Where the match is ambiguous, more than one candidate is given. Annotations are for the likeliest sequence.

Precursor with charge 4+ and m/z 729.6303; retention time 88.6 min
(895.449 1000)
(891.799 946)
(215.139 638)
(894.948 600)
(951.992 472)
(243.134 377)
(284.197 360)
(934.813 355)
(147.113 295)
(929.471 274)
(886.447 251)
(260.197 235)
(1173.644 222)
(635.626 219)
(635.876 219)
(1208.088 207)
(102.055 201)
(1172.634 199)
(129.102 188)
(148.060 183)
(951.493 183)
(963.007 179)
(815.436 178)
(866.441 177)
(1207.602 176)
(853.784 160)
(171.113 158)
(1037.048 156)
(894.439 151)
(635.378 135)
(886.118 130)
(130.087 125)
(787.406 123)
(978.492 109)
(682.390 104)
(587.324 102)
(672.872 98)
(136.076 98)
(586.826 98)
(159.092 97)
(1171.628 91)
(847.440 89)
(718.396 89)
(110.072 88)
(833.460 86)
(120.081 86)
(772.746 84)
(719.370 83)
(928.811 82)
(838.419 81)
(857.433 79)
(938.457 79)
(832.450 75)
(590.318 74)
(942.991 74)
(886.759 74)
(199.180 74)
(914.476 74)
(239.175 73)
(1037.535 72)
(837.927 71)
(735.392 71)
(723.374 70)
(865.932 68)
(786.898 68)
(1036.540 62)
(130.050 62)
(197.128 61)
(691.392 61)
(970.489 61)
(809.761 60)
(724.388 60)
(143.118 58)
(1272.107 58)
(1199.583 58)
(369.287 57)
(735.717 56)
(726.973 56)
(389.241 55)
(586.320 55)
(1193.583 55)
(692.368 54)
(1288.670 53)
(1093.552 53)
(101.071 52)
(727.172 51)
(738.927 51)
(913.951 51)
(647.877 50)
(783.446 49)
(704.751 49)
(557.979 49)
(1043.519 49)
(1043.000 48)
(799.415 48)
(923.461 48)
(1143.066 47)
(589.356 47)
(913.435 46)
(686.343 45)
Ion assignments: y_23³⁺ = 891.799 | a_2 = 215.139 | b_2 = 243.134 | y_24³⁺ = 934.813 | y_1 = 147.113 | b_23³⁺ 13C = 886.447 | y_2 = 260.197 | immonium E = 102.055 | y_1-H2O = 129.102 | y_21³⁺ = 815.436 | b_21²⁺ = 1207.602 | y_22³⁺ = 853.784 | b_23³⁺ = 886.118 | y_1-NH3 = 130.087 | b_17²⁺ = 978.492 | y_7 = 847.440 | y_6 = 718.396 | immonium F = 120.081 | y_20³⁺ = 772.746 | b_14²⁺ = 857.433 | b_16²⁺ = 914.476 | y_3 = 389.241 | y_19-NH3²⁺ = 1093.552 | immonium Q = 101.071 | y_5 = 589.356
Candidates:
  LENDQIENLRQRFGGGQLEESLELK | 0.99
Precursor mass error: +4.7 ppm
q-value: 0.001
From protein: Methionine--tRNA ligase, cytoplasmic (Mars1, E9QB02)
Location: 807-831
Taxon: Mus musculus
Observed mass: 2914.492 Da
Another precursor seems to contribute: IGIIGGTGLDDPEILEGRTEK (3+, m/z 728.39): b_2 = 171.113 | b_3 = 284.197 | y_6 = 719.370 | y_7 = 832.450 | y_10 = 1171.628

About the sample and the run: Organism of origin: Mus musculus. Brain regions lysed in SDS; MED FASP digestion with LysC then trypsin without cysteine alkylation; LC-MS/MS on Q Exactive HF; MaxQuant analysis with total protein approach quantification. Recorded for this sample: strain: C57BL/10J; extract: SDS lysate, MED FASP LysC and trypsin digest. Proteins were digested with trypsin. Mass spectrometer: Q Exactive HF. Fragmentation method: HCD.